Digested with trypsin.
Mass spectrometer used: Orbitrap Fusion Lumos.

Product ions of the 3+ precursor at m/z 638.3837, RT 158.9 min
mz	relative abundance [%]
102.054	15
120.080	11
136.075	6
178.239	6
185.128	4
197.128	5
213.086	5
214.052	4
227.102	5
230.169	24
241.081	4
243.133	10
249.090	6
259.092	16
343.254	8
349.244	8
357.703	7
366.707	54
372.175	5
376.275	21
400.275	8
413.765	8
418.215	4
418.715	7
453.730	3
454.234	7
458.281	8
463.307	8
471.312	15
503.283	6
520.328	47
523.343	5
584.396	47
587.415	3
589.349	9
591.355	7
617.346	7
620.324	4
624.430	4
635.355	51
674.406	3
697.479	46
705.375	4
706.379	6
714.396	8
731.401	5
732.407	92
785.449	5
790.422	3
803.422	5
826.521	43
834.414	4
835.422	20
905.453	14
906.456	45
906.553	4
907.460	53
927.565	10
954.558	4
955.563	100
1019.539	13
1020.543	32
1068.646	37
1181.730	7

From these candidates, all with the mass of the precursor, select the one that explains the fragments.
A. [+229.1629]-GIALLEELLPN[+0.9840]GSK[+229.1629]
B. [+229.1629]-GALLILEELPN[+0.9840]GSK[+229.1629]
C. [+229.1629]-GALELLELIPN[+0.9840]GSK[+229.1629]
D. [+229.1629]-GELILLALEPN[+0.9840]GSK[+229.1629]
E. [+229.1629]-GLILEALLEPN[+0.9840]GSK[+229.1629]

A, i.e. [+229.1629]-GIALLEELLPN[+0.9840]GSK[+229.1629]. How many b and y ions does each candidate match? 14 for A, 11 for B, 11 for C, 7 for D and 9 for E.

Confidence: firm
Peak identities: immonium E at 102.054, IA internal at 185.128, PN[+0.9840] internal at 213.086, tag ion at 230.169, EE-H2O internal at 241.081, LE internal at 243.133, EE internal at 259.092, y5-H2O 2+ at 357.703, y5 2+ at 366.707, LEE internal at 372.175, y1 at 376.275, b2 at 400.275, y2 at 463.307, b3 at 471.312, y3 at 520.328, b4 at 584.396, y4-H2O at 617.346, y4 at 635.355, b5 at 697.479, y5-H2O at 714.396, y5 at 732.407, b6 at 826.521, a7 at 927.565, b7 at 955.563, b8 at 1068.646, b9 at 1181.730